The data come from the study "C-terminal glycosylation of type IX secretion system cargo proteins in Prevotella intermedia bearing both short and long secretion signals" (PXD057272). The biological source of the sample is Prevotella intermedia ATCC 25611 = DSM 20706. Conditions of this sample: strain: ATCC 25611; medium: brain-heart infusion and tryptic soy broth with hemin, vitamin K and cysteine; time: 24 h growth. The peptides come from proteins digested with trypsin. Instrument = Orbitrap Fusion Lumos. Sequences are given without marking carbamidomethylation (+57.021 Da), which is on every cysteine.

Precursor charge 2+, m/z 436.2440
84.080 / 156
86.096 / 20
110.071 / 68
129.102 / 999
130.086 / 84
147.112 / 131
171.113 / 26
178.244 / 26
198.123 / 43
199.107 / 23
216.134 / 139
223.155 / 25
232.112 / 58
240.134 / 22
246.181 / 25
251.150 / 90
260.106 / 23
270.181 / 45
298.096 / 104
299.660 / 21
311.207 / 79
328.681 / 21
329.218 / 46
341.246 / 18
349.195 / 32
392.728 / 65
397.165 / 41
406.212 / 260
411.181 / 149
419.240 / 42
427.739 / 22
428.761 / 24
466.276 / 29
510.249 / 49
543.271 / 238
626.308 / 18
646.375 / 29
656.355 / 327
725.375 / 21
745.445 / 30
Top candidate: SKLHCVK - 99%
Molecular formula: C37H66N12O10S
Calculated monoisotopic mass: 870.4746 Da
Mass error: -1.3 ppm
Share of listed intensity explained: 91%
Bond coverage: 6 of 6
Protein match: Aspartate 1-decarboxylase (panD, A0A1P8JNL1)
Species: Prevotella intermedia
Observed mass: 870.473 Da
Residues the ladder does not order: none
Peak annotations:
84.080 / 156 "Imm-K-NH3"
86.096 / 20 "Imm-L/I"
110.071 / 68 "Imm-H"
129.102 / 999 "y1-H2O"
130.086 / 84 "y1-NH3"
147.112 / 131 "y1"
171.113 / 26 "?"
178.244 / 26 "?"
198.123 / 43 "b2-H2O"
199.107 / 23 "b2-NH3"
216.134 / 139 "b2"
223.155 / 25 "int. LH-CO"
232.112 / 58 "int. CV-CO"
240.134 / 22 "?"
246.181 / 25 "y2"
251.150 / 90 "int. LH"
260.106 / 23 "int. CV"
270.181 / 45 "?"
298.096 / 104 "int. HC"
299.660 / 21 "?"
311.207 / 79 "b3-H2O"
328.681 / 21 "y5^2"
329.218 / 46 "b3"
341.246 / 18 "?"
349.195 / 32 "?"
392.728 / 65 "y6^2"
397.165 / 41 "int. HCV"
406.212 / 260 "y3"
411.181 / 149 "int. LHC"
419.240 / 42 "?"
427.739 / 22 "?"
428.761 / 24 "?"
466.276 / 29 "b4"
510.249 / 49 "int. LHCV"
543.271 / 238 "y4"
626.308 / 18 "b5"
646.375 / 29 "?"
656.355 / 327 "y5"
725.375 / 21 "b6"
745.445 / 30 "?"